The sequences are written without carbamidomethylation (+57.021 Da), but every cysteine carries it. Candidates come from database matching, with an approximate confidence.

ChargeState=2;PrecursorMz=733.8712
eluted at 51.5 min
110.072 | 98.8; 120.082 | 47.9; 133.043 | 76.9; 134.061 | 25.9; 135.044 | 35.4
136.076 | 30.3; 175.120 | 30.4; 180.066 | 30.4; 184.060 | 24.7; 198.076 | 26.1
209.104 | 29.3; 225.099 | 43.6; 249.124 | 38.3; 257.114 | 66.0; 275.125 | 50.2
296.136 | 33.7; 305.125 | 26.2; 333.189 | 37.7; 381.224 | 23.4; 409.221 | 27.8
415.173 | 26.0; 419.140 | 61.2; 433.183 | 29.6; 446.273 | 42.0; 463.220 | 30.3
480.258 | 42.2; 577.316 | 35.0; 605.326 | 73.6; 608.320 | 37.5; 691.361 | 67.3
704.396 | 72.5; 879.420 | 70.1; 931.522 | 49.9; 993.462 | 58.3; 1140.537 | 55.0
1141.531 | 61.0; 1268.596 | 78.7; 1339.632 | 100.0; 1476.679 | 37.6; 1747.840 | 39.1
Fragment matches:
ion	m/z
y7	605.326
y8	704.396
y10	931.522
b3-H2O	419.140
a2	249.124
immonium F	120.082
immonium C(cam)	133.043
Candidate sequences:
#1 EFCVNIVGGSVASK - 60%
Precursor neutral mass: 1465.728 Da

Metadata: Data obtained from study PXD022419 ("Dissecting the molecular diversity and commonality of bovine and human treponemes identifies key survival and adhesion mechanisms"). Experimental condition: material: cell pellet. Cleaved with trypsin. For these measurements the instrument was Q Exactive.